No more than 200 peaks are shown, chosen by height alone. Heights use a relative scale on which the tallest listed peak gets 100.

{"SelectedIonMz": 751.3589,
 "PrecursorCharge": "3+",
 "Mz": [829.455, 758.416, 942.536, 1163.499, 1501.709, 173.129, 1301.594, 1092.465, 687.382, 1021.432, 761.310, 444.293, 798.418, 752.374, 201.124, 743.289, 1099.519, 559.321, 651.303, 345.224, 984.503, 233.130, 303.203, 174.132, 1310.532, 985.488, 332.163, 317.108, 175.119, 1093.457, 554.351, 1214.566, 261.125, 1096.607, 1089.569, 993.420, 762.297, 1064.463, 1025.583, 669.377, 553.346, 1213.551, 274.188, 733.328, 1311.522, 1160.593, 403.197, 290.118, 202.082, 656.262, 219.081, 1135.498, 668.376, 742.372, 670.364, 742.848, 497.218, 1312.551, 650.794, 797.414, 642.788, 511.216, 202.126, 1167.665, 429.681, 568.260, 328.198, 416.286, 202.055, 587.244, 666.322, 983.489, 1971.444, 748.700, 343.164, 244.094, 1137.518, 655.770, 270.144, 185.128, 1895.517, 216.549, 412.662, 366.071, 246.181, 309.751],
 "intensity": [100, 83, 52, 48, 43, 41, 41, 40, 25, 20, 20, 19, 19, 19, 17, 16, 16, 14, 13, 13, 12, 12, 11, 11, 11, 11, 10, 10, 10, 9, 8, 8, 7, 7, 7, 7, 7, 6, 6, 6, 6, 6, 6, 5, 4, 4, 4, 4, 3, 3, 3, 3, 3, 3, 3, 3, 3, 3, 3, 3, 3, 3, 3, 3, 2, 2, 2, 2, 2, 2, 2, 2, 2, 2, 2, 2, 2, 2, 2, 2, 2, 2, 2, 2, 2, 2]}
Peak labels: 175.119 (y1), 274.188 (y2), 345.224 (y3), 444.293 (y4), 559.321 (y5), 687.382 (y6), 758.416 (y7), 829.455 (y8), 942.536 (y9), 1089.569 (y10), 587.244 (b5), 761.310 (b7), 429.681 (b8++), 1021.432 (b9), 511.216 (b9++), 1092.465 (b10), 1163.499 (b11), 1310.532 (b12), 655.770 (b12++), 328.198 (y3-NH3), 669.377 (y6-H2O), 1096.607 (y11-CH4SO), 656.262 (b6-H2O), 743.289 (b7-H2O), 1064.463 (a10), 1135.498 (a11), 185.128 (internal LA), 219.081 (internal AM[Oxidation]), 233.130 (internal PY-CO), 244.094 (internal QD), 261.125 (internal PY), 290.118 (internal AAM[Oxidation]), 332.163 (internal PYA), 343.164 (internal QDV), 403.197 (internal PYAA)
Shortlist: {"ADRDESSPYAAM[Oxidation]LAAQDVAVR": 0.99}
PTMs: oxidation on M12
Molecular formula: C93H150N28O35S
Monoisotopic mass: 2251.0539 Da
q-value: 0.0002
Organism: Verticillium dahliae
Measured neutral mass: 2251.055 Da
Order not shown by the fragments: A1-E5

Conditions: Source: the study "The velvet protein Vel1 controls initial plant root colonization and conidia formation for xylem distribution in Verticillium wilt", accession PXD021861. The sample was obtained from Verticillium dahliae JR2. Experimental condition: strain: JR2; material: mycelium; medium: potato dextrose medium; time: 72 h growth; extract: GFP-Trap affinity pull-down. Cleaved with trypsin. The mass spectrometer was Q Exactive HF. Note that fragments of known charge are reported as if singly charged.